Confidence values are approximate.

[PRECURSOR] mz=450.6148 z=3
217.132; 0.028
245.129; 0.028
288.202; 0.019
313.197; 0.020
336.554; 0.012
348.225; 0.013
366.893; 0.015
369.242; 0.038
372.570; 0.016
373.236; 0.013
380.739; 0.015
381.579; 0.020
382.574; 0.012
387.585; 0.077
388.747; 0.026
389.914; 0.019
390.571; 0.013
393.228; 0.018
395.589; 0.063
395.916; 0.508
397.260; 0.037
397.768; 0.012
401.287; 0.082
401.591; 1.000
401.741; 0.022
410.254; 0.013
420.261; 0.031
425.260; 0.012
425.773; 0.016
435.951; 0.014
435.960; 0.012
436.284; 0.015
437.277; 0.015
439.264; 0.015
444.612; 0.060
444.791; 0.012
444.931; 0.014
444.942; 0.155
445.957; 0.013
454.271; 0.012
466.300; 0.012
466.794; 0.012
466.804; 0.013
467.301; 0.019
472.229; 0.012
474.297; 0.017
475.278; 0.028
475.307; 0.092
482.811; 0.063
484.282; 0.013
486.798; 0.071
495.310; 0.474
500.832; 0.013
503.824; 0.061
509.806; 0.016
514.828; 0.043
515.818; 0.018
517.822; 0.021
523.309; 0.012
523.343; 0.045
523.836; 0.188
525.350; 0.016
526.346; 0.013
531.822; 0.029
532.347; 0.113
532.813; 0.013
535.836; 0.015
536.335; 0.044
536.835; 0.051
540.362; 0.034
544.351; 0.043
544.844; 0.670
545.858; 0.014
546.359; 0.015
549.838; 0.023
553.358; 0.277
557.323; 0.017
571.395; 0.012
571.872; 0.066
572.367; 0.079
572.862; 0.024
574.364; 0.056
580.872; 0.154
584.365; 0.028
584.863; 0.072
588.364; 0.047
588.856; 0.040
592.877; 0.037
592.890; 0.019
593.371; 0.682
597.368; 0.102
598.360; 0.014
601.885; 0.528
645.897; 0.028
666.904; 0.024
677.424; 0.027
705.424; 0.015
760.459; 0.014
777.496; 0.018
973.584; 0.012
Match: FPVGRVHRLLR
Confidence in the match: 99%
Modifications: none | Calculated monoisotopic mass: 1348.8204 Da | Error: +1.6 ppm | Explained intensity: 62% | Bond coverage: 8 of 10 | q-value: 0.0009 | Neutral mass: 1348.823 Da
Interpreted peaks: 401.59 is y10+++; 593.37 is y10-NH3++; 544.84 is y9-NH3++; 601.89 is y10++; 495.31 is y8-NH3++; 553.36 is y9++; 444.94 is p-NH3+++; 475.31 is y7++; 401.29 is y3; 503.82 is y8++; 444.61 is p-H2O+++; 588.36 is b10++; 369.24 is y9+++; 397.26 is y6++; 540.36 is y4-NH3; 531.82 is b9++; 217.13 is a2; 245.13 is b2; 475.28 is b8++; 677.42 is y5-NH3; 388.75 is y6-NH3++; 313.20 is internal VGR; 288.20 is y2; 557.32 is b5; 410.25 is internal PVGR; 523.31 is b9-NH3++; 466.79 is y7-NH3++

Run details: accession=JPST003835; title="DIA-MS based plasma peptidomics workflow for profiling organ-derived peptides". Organism: Mus musculus. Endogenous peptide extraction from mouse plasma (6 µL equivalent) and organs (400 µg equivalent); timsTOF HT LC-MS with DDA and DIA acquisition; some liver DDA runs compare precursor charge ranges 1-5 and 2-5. Sample conditions: material: kidney; extract: endogenous peptide extract. The spectra come from peptides that were not subjected to protease digestion. The instrument used was timsTOF HT.